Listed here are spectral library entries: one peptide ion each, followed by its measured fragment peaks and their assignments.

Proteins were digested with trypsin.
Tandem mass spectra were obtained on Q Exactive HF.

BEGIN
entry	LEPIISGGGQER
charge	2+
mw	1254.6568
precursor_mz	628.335
# m/z RelativeIntensity Ion
1 120.081 23
2 126.055 5
3 127.087 9
4 129.102 74
5 130.086 10
6 136.076 37
7 141.066 8
8 141.102 12
9 147.113 16
10 155.082 8
11 156.077 7
12 158.093 7 y1-NH3
13 159.077 6
14 169.097 19
15 169.134 14
16 171.113 6
17 173.093 10
18 173.128 8
19 175.071 5
20 175.119 42 y1
21 183.149 100
22 185.092 9
23 186.123 9
24 187.070 6
25 187.108 6
26 187.144 5
27 195.114 7
28 197.129 16
29 199.071 7
30 199.109 17
31 201.124 12
32 211.144 56
33 212.104 13
34 213.087 5
35 214.119 10
36 215.140 25 a2
37 215.161 5
38 216.101 5
39 226.120 10
40 226.154 8
41 227.103 18
42 235.118 5
43 240.134 6
44 243.135 14 b2
45 246.156 8
46 248.162 5
47 251.105 5
48 268.164 9
49 283.177 5
50 313.183 5
51 324.229 9 internal PII
52 330.127 6
53 340.189 5 b3
54 546.262 6 y5
55 603.285 27 y6
56 644.345 7
57 673.299 6 y7-NH3
58 690.317 69 y7
59 803.400 73 y8
60 807.398 7
61 860.437 5
62 876.436 5
63 916.478 17 y9
64 1013.541 23 y10
END
Match confidence: firm

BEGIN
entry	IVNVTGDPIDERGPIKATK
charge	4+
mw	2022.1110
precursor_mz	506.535
# m/z RelativeIntensity Ion
1 120.081 19
2 124.076 5
3 127.087 20
4 129.102 67 y1-H2O
5 129.112 6 imm. R
6 130.087 17 y1-NH3
7 136.076 17
8 141.103 22
9 147.112 29 y1
10 159.076 14 internal TG
11 159.091 5
12 169.097 30
13 173.128 8 internal VT-CO
14 175.119 4
15 183.149 39 internal PI-CO
16 185.165 97 a2
17 186.124 100 internal VN-CO
18 197.093 9
19 200.141 6 internal KA
20 201.123 11 internal VT
21 211.144 10 internal PI
22 213.160 35 b2
23 214.118 47 internal VN
24 216.553 8
25 221.127 4
26 223.108 6
27 230.150 11 y2-H2O
28 240.135 5
29 248.161 35 y2
30 268.166 6 internal GPI
31 274.103 18 internal TGD
32 297.158 5 internal NVT-H2O
33 301.186 9 y3-H2O
34 313.189 4 internal VNV
35 315.167 6 internal NVT
36 319.198 33 y3
37 326.171 18 internal DPI
38 327.203 47 b3
39 398.277 6 a4
40 426.274 5 b4
41 447.294 16 y4
42 500.300 14 y9²⁺
43 525.308 6
44 539.310 6
45 557.814 9 y10²⁺
46 611.312 6 internal PIDER
47 614.356 6 y11²⁺
48 653.879 8 y12-H2O²⁺
49 662.884 33 y12²⁺
50 668.333 8 internal PIDERG
51 681.405 13
52 714.445 9 y7
53 752.433 6
54 796.428 9 b8
55 799.427 11 y15²⁺
56 850.473 13
57 878.472 9
58 895.502 8
59 909.512 5 b9
60 982.585 5 y9-NH3
61 999.598 8 y9
62 1006.566 14
63 1049.621 5
64 1114.617 6 y10
END
Match confidence: firm